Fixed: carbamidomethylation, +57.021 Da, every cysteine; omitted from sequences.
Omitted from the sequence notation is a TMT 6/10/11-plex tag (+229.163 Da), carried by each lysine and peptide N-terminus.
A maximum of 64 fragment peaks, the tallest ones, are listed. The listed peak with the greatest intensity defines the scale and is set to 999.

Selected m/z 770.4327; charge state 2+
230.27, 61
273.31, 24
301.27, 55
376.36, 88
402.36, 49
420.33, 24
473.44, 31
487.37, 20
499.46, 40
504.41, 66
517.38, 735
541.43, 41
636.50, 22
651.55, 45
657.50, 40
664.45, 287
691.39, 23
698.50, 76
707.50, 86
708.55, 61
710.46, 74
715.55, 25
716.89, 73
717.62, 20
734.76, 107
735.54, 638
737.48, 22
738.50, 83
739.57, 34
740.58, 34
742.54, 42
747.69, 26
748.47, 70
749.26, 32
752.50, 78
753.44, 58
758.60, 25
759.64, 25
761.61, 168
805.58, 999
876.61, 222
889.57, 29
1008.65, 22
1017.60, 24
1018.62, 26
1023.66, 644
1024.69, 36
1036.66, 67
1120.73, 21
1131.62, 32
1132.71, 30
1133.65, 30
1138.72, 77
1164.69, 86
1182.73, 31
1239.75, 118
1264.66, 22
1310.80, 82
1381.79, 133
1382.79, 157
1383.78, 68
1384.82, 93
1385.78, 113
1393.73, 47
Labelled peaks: 376.36 [y(1)], 504.41 [y(2)], 651.55 [y(3)], 708.55 [y(4)], 805.58 [y(5)], 876.61 [y(6)], 1023.66 [y(7)], 1138.72 [y(8)], 1239.75 [y(9)], 301.27 [b(1)], 402.36 [b(2)], 517.38 [b(3)], 664.45 [b(4)], 735.54 [b(5)], 889.57 [b(7)], 1036.66 [b(8)], 1164.69 [b(9)], 487.37 [y(2)-NH3], 691.39 [y(4)-NH3], 1120.73 [y(8)-H2O], 499.46 [b(3)-H2O], 717.62 [b(5)-H2O], 1018.62 [b(8)-H2O], 273.31 [a(1)], 636.50 [a(4)], 707.50 [a(5)], 1008.65 [a(8)], 761.61 [parent-H2O++], 1024.69 [y(7) isotope]
Assignment: ATDFAPGFQK
Est. probability: 99%
PTMs: only the fixed ones; Monoisotopic mass: 1538.8499 Da; Share of listed intensity explained: 71%; Backbone bonds with an ion: 9 of 9; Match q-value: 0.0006; Protein: Importin-5 (IPO5, O00410)

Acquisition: Organism(s): Homo sapiens. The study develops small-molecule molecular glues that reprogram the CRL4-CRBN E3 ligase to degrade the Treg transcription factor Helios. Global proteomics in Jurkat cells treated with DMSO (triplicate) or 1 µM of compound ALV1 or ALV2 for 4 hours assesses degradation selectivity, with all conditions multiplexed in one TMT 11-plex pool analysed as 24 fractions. Sample conditions: run type: fraction series; strain: Jurkat; material: cells; health: T-cell acute lymphoblastic leukemia cell line; time: 4 hours; tmt channels: vehicle (DMSO) x3, ALV1 1 µM, ALV2 1 µM; fraction: 19. Proteins were subjected to digestion with trypsin. Precursors were fragmented using CID; instrument: Orbitrap Fusion Lumos. Fragments were measured at unit resolution, so match them within 0.5 m/z.